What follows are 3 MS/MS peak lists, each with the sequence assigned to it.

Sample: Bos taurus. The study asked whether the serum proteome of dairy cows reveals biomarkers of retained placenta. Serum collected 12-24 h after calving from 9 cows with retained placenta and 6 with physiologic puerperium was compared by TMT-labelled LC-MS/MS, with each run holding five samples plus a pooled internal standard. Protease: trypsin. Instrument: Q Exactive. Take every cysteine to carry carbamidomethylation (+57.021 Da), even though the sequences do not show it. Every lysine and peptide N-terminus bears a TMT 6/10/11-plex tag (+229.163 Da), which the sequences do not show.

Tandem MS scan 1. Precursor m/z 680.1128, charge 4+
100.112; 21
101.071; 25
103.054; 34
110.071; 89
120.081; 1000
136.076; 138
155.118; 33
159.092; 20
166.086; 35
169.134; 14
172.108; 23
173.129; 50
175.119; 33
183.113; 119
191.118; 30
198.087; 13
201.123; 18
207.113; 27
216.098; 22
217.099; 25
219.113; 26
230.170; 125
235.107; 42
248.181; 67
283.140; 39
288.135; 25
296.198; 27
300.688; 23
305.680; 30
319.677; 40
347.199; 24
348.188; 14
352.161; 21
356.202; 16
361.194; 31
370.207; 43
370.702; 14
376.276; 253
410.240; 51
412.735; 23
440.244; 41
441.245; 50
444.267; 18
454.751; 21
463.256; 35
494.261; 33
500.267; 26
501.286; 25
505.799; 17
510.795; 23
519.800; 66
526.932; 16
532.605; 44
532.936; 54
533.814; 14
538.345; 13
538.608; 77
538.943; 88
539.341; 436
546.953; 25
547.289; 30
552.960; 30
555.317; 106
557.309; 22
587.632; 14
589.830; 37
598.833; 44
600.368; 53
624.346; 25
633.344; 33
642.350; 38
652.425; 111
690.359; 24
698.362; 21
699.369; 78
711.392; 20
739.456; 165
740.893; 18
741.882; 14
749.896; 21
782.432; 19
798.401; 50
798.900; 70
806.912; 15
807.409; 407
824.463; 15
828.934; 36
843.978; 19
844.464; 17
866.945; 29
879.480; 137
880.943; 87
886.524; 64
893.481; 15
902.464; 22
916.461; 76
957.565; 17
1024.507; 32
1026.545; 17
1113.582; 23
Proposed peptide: RVDSHTLASSNTDFAFSLYK 99%
Ions assigned:
immonium H: 110.071
immonium F: 120.081
immonium Y: 136.076
int SL-CO: 173.129
int SL-H2O: 183.113
int FA-CO: 191.118
int NT-H2O: 198.087
int SL: 201.123
int FS-CO: 207.113
int NT: 216.098
int FS-H2O: 217.099
int FA: 219.113
tag ion: 230.170
int FS: 235.107
b3^2: 300.688
y1: 376.276
b5^2: 412.735
b6^2: 463.256
b12^3: 500.267
b7-H2O^2: 510.795
b7^2: 519.800
b13^3: 538.608
b13^3 iso1: 538.943
y2: 539.341
b8^2: 555.317
b14^3: 587.632
b9-H2O^2: 589.830
b9^2: 598.833
b3: 600.368
b10-H2O^2: 633.344
b10^2: 642.350
y3: 652.425
b11-H2O^2: 690.359
b11^2: 699.369
y4: 739.456
b12-H2O^2: 740.893
b12^2: 749.896
b13-H2O^2: 798.401
b13-NH3^2: 798.900
b13^2: 807.409
b5: 824.463
b14^2: 880.943
y5: 886.524
b15^2: 916.461
y6: 957.565
b17-H2O^2: 1024.507

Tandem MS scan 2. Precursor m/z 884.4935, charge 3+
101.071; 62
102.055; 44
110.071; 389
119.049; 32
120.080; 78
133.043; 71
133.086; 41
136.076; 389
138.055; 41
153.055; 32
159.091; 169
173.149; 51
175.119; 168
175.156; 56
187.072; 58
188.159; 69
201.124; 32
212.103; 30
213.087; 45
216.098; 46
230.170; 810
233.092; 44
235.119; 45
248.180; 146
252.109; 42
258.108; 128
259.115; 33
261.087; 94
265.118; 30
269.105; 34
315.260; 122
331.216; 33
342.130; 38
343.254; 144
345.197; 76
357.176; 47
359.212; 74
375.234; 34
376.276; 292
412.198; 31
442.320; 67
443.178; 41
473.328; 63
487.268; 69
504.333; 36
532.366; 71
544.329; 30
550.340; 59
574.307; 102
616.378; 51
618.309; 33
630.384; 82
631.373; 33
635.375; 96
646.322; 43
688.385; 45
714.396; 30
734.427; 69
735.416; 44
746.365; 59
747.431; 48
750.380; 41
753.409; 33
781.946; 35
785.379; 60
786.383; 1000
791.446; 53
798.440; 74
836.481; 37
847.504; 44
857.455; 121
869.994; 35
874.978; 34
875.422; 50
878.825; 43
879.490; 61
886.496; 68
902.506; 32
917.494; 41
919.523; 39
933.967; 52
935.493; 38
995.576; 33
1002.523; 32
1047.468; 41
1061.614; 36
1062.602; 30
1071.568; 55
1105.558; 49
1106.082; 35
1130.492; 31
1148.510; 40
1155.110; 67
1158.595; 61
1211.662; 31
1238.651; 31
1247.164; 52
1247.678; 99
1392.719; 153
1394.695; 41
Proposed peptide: IVGGCVSKPHSWPWQVSLR 90%
Ions assigned:
immonium Q: 101.071
immonium H: 110.071
immonium C(cam): 133.043
immonium W: 159.091
y1: 175.119
tag ion: 230.170
a1: 315.260
b1: 343.254
y3: 375.234
int PWQ: 412.198
b2: 442.320
b8^2: 630.384
b10^2: 747.431
b11-H2O^2: 781.946
b12-H2O^2: 874.978
prec-NH3^3: 878.825
b7: 902.506
y8: 1071.568
y17^2: 1105.558
y18^2: 1155.110
y9: 1158.595
y11: 1392.719

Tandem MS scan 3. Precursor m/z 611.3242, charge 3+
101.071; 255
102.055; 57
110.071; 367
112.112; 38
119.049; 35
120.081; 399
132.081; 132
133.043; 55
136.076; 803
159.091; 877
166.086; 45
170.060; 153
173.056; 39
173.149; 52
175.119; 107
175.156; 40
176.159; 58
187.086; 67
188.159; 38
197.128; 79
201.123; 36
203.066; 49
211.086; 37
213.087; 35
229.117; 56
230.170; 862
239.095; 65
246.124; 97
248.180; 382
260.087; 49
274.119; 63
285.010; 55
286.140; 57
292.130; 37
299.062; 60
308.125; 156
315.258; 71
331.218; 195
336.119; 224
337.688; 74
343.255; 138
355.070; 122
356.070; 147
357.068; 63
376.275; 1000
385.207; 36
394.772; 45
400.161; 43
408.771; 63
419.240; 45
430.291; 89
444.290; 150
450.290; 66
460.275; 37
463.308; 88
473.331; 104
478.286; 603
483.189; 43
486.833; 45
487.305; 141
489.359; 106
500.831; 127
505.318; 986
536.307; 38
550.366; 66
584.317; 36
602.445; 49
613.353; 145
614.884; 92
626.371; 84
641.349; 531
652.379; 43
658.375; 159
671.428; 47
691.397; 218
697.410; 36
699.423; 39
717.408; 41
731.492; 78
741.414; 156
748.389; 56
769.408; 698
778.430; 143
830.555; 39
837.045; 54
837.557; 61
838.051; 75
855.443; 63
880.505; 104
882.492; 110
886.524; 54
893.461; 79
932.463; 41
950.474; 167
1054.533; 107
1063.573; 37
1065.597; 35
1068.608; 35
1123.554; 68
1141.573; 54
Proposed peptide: TFYQIGDSWEK 99%
Ions assigned:
immonium Q: 101.071
immonium E: 102.055
immonium F: 120.081
immonium Y: 136.076
immonium W: 159.091
int GD: 173.056
int DS: 203.066
tag ion: 230.170
int SW-CO: 246.124
int GDS: 260.087
int SW: 274.119
int IGD: 286.140
int YQ: 292.130
b1: 331.218
y3-NH3^2: 337.688
y1: 376.275
a2: 450.290
b2-H2O: 460.275
b2: 478.286
y2-H2O: 487.305
y2: 505.318
a3: 613.353
b3: 641.349
y3: 691.397
a4: 741.414
b4: 769.408
y4: 778.430
b5: 882.492
y5: 893.461
y6-H2O: 932.463
y6: 950.474
b7: 1054.533
b8-H2O: 1123.554
b8: 1141.573